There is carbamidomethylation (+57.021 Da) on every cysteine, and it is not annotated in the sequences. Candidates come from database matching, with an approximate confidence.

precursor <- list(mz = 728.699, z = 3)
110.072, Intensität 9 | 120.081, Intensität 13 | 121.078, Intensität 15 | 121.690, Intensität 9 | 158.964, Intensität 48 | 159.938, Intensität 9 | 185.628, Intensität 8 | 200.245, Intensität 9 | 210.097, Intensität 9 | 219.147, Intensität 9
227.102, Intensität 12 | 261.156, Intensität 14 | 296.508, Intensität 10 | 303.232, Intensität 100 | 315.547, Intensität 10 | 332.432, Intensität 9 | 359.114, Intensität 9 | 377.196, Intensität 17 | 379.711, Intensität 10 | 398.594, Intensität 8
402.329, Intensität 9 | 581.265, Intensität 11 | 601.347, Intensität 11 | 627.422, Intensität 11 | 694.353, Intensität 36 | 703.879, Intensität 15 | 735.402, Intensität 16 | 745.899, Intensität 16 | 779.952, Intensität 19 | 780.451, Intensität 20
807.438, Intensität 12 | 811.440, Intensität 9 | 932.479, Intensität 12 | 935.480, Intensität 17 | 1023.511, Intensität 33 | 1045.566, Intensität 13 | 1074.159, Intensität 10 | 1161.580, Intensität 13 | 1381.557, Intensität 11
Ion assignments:
* 110.072 = imm. H
* 120.081 = imm. F
* 261.156 = y2
* 581.265 = b5
* 694.353 = b6
* 735.402 = y6
* 807.438 = b7
* 935.480 = y8
* 1023.511 = b9
* 1161.580 = y10
Sequence: LDHSQLLTDPEEAVEFVNK, 90%
Modified residues: none
Calculated mass: 2183.0746 Da
Intensity explained: 28%
Bonds covered: 7 of 18
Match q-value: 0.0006
Order taken from the database: L1-Q5, T8-D9, P10-E11, E12-A13, V14-V17, N18-K19

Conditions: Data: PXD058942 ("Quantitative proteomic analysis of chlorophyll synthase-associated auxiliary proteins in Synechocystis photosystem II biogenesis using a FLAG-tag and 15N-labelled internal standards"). The sample was sourced from Synechocystis sp. PCC 6803. Sample details: strain: FLAG-ChlG/ΔchlG/ΔhliC; genotype: FLAG-tagged ChlG, chlG deletion, hliC knockout; material: thylakoid membranes; treatment: high light (300 µmol photons m-2 s-1); time: 2 h high light; medium: BG11; extract: anti-FLAG pulldown of FLAG-ChlG complexes. Protease used: trypsin. The spectra were recorded on Q Exactive HF.